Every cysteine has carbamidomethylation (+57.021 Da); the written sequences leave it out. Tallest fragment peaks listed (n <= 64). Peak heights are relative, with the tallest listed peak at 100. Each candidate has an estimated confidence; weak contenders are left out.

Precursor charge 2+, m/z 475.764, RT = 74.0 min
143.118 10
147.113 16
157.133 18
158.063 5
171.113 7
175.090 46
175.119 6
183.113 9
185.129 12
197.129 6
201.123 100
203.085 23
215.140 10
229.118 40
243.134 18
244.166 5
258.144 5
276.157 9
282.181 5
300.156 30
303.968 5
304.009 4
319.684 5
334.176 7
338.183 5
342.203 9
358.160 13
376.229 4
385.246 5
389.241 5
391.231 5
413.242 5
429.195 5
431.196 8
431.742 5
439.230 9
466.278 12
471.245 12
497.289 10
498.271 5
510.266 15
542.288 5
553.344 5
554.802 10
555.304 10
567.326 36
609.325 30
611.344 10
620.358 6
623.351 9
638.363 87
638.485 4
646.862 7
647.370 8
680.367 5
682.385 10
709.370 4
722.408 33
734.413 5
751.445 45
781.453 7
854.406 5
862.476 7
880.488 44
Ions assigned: {"y1 +K": 147.11, "y2 +E": 276.16, "y3 +L": 389.24, "y5 +GY": 609.33, "y6 +I": 722.41, "b2 +DL": 229.12, "b3 +I": 342.20, "y2-H2O": 258.14, "a2": 201.12, "int(IGY)": 334.18}
Proposed sequence: DLIGYLEK [99%]
Modified residues: none | Chemical formula: C44H71N9O14 | Theoretical neutral mass: 949.5120 Da | Intensity explained: 27% | Cleavages seen: 5 of 7 | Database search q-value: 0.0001 | Protein: Rho GTPase activating protein 45 (ARHGAP45, A0AAA9S2U6) | Location: 398-405 | Organism: Bos taurus | Precursor neutral mass: 949.513 Da
Probably co-isolated: MALDIEIATYRK/3 at m/z 475.26, with b2 203.09, b4 431.20, y3 466.28, y4 567.33, y5 638.36, y6 751.45, y7 880.49

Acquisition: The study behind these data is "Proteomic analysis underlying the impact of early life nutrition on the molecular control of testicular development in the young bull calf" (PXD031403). The sample comes from Bos taurus. Sample conditions: material: testes parenchyma. Proteins were digested with trypsin. Acquisition details: instrument Q Exactive, fragmentation HCD.